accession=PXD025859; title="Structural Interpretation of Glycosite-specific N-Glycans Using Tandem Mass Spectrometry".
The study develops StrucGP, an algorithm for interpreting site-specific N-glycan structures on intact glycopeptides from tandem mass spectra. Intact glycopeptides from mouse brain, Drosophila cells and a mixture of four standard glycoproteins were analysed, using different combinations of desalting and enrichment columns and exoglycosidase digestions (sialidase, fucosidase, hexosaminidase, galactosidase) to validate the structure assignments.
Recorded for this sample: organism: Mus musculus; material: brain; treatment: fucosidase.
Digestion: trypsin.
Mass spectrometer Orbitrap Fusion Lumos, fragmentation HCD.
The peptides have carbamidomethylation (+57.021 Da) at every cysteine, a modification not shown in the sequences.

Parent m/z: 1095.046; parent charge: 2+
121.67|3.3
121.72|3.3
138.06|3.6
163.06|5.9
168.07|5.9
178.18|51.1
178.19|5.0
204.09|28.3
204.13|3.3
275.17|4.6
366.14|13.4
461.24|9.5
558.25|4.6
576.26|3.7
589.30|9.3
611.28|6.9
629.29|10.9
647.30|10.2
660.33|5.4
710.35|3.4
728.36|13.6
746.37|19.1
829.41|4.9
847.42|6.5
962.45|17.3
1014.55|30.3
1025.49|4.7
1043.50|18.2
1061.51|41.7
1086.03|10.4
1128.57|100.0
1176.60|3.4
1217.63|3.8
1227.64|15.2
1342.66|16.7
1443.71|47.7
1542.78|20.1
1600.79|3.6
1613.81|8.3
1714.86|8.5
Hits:
- SGASTATAVTDVPSGNLAGAGEAGK, 99%
Chemical formula: C89H149N27O37 | Theoretical neutral mass: 2188.0608 Da | Matched intensity: 71% | Source protein: Coronin-1B (Coro1b, Q9WUM3) | Taxon: Mus musculus | Order taken from the database: S1-A6, P13-L17, G19-A20, G21-E22, G24-K25
Ions assigned:
- y2, 204.13
- y3, 275.17
- y5, 461.24
- b7-18, 558.25
- b7, 576.26
- y7, 589.30
- b8-18, 629.29
- b8, 647.30
- y8, 660.33
- b9-18, 728.36
- b9, 746.37
- b10-18, 829.41
- b10, 847.42
- b11, 962.45
- b12-18, 1043.50
- b12, 1061.51
- precursor-18^2+, 1086.03
- y13, 1128.57
- y14, 1227.64
- y15, 1342.66
- y16, 1443.71
- y17, 1542.78
- b18, 1600.79
- y18, 1613.81
- y19, 1714.86